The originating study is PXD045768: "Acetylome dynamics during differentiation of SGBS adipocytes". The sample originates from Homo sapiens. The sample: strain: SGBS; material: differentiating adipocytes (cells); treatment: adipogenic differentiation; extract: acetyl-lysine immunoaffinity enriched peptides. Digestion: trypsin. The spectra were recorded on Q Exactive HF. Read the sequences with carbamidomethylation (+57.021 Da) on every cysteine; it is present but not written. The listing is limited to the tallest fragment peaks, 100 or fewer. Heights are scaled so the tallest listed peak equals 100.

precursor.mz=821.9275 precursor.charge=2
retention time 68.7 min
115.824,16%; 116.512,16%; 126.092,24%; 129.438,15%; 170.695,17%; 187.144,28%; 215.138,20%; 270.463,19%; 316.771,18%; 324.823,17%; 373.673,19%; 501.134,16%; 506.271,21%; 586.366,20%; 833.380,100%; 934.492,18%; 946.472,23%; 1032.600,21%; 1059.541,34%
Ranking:
  IDQGK(ac)LIPDDVMTR (90%)
Modified residues: acetylation on K5
Monoisotopic mass: 1641.8396 Da
Precursor error: +0.5 ppm
Explained intensity: 44%
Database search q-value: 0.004
Protein: GTP:AMP phosphotransferase AK3, mitochondrial (AK3, Q9UIJ7)
Residues: 60-73
Residues whose order the peaks leave open: I1-K5, P8-D10, V11-R14
What each peak is:
126.092,imm(K(ac)-NH3)
506.271,y4
833.380,y7
946.472,y8
1059.541,y9